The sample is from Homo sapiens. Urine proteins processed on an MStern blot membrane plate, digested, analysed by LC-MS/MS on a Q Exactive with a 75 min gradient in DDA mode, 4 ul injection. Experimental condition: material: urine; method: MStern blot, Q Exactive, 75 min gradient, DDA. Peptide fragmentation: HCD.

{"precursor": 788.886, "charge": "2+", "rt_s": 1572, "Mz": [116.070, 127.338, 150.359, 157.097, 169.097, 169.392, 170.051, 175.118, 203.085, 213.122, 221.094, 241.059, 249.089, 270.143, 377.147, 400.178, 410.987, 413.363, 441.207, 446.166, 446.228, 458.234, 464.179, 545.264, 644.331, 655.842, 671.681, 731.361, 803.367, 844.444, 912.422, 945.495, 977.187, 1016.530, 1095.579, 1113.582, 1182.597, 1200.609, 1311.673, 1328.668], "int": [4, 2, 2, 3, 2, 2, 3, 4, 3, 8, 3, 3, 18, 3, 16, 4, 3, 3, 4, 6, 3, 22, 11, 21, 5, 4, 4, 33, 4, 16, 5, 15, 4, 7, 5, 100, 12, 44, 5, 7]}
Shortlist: {"M[Oxidation]TQSPATLSVSPGER": "99%"}
Elemental formula: C64H109N19O25S
Theoretical neutral mass: 1575.7563 Da
Precursor neutral mass: 1575.757 Da
Order not fixed by the main ion series: M1-T2, P12-E14
Labelled peaks:
169.10  PA internal
175.12  y1
221.09  a2
249.09  b2
270.14  PAT internal
377.15  b3
400.18  b4-CH4SO
441.21  y4-NH3
446.17  b4-H2O
458.23  y4
464.18  b4
545.26  y5
644.33  y6
655.84  y13-H2O²⁺
731.36  y7
844.44  y8
945.50  y9
1016.53  y10
1095.58  y11-H2O
1113.58  y11
1182.60  y12-H2O
1200.61  y12
1328.67  y13